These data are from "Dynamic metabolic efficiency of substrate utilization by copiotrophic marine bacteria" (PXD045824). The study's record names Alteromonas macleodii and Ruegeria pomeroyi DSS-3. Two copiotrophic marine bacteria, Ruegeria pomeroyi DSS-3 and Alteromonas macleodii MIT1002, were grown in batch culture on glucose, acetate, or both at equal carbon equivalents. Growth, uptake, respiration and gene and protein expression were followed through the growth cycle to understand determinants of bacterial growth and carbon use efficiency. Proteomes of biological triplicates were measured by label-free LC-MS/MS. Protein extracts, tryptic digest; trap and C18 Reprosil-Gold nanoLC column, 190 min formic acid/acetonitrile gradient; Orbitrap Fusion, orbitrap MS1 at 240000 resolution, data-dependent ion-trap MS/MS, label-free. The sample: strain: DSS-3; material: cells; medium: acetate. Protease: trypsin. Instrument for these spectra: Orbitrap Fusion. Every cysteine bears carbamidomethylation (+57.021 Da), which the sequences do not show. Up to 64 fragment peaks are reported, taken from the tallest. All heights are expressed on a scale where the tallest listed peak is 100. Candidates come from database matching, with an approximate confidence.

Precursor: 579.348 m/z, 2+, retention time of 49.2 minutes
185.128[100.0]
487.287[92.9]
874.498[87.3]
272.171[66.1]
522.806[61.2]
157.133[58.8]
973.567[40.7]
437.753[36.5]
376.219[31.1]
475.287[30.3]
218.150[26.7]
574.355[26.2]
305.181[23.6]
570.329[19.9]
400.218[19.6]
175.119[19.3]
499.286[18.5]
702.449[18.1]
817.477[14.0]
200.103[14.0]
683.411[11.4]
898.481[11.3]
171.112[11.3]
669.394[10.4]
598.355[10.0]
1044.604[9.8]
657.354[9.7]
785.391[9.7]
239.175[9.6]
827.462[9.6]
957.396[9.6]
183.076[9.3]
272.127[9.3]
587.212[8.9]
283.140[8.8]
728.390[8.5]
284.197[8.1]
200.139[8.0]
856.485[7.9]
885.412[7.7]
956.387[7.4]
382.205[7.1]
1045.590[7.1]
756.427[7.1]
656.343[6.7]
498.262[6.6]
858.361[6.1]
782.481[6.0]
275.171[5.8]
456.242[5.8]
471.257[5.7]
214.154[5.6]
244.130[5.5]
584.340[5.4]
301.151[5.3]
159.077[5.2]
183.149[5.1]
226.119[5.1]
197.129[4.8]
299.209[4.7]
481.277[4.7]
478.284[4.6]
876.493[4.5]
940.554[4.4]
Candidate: LAVGDKVVASAK - 99%
Share of listed intensity explained: 68%
Backbone bonds with an ion: 10 of 11
Measured neutral mass: 1156.681 Da
Residues the ladder does not order: A11-K12
Peak assignments:
185.128[100.0] [b2]
487.287[92.9] [y10^2]
874.498[87.3] [y9]
272.171[66.1] [unassigned]
522.806[61.2] [y11^2]
157.133[58.8] [a2]
973.567[40.7] [y10]
437.753[36.5] [y9^2]
376.219[31.1] [y4]
475.287[30.3] [y5]
218.150[26.7] [y2]
574.355[26.2] [y6]
305.181[23.6] [y3]
570.329[19.9] [unassigned]
400.218[19.6] [VGDK internal]
175.119[19.3] [unassigned]
499.286[18.5] [unassigned]
702.449[18.1] [y7]
817.477[14.0] [y8]
200.103[14.0] [unassigned]
683.411[11.4] [b7]
898.481[11.3] [unassigned]
171.112[11.3] [AV internal]
669.394[10.4] [unassigned]
598.355[10.0] [unassigned]
1044.604[9.8] [y11]
657.354[9.7] [unassigned]
785.391[9.7] [unassigned]
239.175[9.6] [unassigned]
827.462[9.6] [unassigned]
957.396[9.6] [unassigned]
183.076[9.3] [unassigned]
272.127[9.3] [unassigned]
587.212[8.9] [unassigned]
283.140[8.8] [unassigned]
728.390[8.5] [unassigned]
284.197[8.1] [b3]
200.139[8.0] [y2-H2O]
856.485[7.9] [y9-H2O]
885.412[7.7] [unassigned]
956.387[7.4] [unassigned]
382.205[7.1] [unassigned]
1045.590[7.1] [unassigned]
756.427[7.1] [unassigned]
656.343[6.7] [unassigned]
498.262[6.6] [unassigned]
858.361[6.1] [unassigned]
782.481[6.0] [b8]
275.171[5.8] [unassigned]
456.242[5.8] [b5]
471.257[5.7] [unassigned]
214.154[5.6] [unassigned]
244.130[5.5] [DK internal]
584.340[5.4] [b6]
301.151[5.3] [GDK internal]
159.077[5.2] [AS internal]
183.149[5.1] [unassigned]
226.119[5.1] [unassigned]
197.129[4.8] [unassigned]
299.209[4.7] [unassigned]
481.277[4.7] [unassigned]
478.284[4.6] [y10-H2O^2]
876.493[4.5] [unassigned]
940.554[4.4] [b10]